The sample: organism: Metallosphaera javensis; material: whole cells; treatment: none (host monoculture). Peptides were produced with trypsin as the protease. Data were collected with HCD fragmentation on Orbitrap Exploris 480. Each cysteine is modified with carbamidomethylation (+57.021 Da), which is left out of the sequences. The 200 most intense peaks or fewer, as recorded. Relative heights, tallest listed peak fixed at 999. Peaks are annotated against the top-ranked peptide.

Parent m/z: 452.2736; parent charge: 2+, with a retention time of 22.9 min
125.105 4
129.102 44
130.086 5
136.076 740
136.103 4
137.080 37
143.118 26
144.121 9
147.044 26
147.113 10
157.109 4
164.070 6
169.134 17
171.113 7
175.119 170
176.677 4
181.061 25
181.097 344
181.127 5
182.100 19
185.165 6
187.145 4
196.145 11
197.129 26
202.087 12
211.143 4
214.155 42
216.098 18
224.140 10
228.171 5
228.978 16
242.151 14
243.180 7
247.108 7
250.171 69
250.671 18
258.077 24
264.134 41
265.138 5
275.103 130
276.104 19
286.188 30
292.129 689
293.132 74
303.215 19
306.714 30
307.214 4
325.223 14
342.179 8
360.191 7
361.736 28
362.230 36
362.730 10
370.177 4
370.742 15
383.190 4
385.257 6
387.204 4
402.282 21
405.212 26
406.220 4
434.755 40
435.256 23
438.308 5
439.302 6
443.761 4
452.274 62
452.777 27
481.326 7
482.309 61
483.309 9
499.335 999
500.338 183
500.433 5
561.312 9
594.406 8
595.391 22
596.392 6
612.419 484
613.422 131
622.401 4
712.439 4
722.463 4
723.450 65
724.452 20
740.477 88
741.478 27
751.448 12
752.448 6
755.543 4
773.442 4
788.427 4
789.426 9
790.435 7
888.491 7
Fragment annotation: 136.076 -> imm Y; 137.080 -> imm Y 13C; 157.109 -> y1-H2O; 169.134 -> PV-CO internal; 175.119 -> y1; 197.129 -> PV internal; 211.143 -> IP internal; 214.155 -> QI-CO internal; 228.171 -> VK internal; 242.151 -> QI internal; 250.171 -> y4^2+; 250.671 -> y4^2+ 13C; 264.134 -> a2; 265.138 -> a2 13C; 275.103 -> b2-NH3; 276.104 -> b2-NH3 13C; 286.188 -> y2-NH3; 292.129 -> b2; 293.132 -> b2 13C; 303.215 -> y2; 306.714 -> y5^2+; 307.214 -> y5^2+ 13C; 325.223 -> PVK internal; 362.230 -> y6-NH3^2+; 362.730 -> y6-NH3^2+ 13C; 370.742 -> y6^2+; 385.257 -> y3-NH3; 387.204 -> b3-H2O; 402.282 -> y3; 405.212 -> b3; 438.308 -> IPVK internal; 443.761 -> precursor-NH3^2+; 452.274 -> precursor^2+; 452.777 -> precursor^2+ 13C; 481.326 -> y4-H2O; 482.309 -> y4-NH3; 483.309 -> y4-NH3 13C; 499.335 -> y4; 500.338 -> y4 13C; 595.391 -> y5-NH3; 596.392 -> y5-NH3 13C; 612.419 -> y5; 613.422 -> y5 13C; 723.450 -> y6-NH3; 724.452 -> y6-NH3 13C; 740.477 -> y6; 741.478 -> y6 13C
Best hit: YQIPVKR
Confidence: high
Modified residues: none | Mass error: -1.3 ppm | Share of listed intensity explained: 84% | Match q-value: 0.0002 | Neutral mass: 902.533 Da